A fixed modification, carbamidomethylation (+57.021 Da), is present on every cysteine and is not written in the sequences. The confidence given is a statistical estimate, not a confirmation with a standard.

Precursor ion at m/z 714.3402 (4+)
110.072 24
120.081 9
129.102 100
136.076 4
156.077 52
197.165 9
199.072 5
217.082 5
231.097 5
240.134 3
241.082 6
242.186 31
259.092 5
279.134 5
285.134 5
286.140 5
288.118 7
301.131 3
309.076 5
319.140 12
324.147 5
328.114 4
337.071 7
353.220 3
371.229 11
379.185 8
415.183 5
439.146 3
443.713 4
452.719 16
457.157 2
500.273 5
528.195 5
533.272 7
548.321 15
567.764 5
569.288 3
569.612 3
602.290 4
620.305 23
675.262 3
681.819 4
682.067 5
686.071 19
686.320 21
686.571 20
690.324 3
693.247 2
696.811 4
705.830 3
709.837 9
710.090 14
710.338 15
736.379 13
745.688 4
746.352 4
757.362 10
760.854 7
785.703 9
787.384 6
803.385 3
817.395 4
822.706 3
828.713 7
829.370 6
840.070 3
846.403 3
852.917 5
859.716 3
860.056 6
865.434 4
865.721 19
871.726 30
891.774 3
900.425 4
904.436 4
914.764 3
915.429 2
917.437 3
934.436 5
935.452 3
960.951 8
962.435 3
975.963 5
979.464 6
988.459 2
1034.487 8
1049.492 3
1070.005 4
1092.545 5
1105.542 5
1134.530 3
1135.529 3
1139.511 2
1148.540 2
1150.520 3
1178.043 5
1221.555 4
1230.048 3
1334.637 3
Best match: IKEESEAFSEALKEETEFHSTLYH [confident, 99%]
Calculated mass: 2853.3345 Da | Intensity explained: 62% | Bonds covered: 19 of 23 | Order not fixed by the main ion series: S5-E6, T16-E17, T21-L22
Assigned peaks:
* 110.072 = H immonium
* 120.081 = F immonium
* 136.076 = Y immonium
* 156.077 = y1
* 199.072 = int ES-18
* 217.082 = int ES
* 231.097 = int ET
* 241.082 = int EE-18
* 242.186 = b2
* 259.092 = int EE
* 285.134 = int FH
* 288.118 = int SEA
* 301.131 = y2-18
* 319.140 = y2
* 353.220 = b3-18
* 371.229 = b3
* 379.185 = y6^2
* 443.713 = y7-18^2
* 452.719 = y7^2
* 500.273 = b4
* 533.272 = y4
* 567.764 = y9^2
* 569.288 = b5-18
* 602.290 = y5-18
* 620.305 = y5
* 686.071 = y23^4
* 686.320 = y23^4 M+1
* 686.571 = y23^4 M+2
* 696.811 = y11^2
* 709.837 = prec-18^4
* 710.090 = prec-17^4
* 710.338 = prec-17^4 M+1
* 745.688 = b19^3
* 757.362 = y6
* 760.854 = y12^2
* 785.703 = y20^3
* 787.384 = b7
* 817.395 = y13^2
* 828.713 = y21^3
* 852.917 = y14^2
* 871.726 = y22^3
* 900.425 = b23^3
* 904.436 = y7
* 917.437 = y15^2
* 960.951 = y16^2
* 975.963 = b17^2
* 1034.487 = y17^2
* 1049.492 = b18^2
* 1070.005 = y18^2
* 1134.530 = y9
* 1135.529 = y9 M+1
* 1150.520 = b10
* 1178.043 = y20^2
* 1221.555 = b11
* 1334.637 = b12

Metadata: The sample derives from Homo sapiens. The experiment used HCD for fragmentation.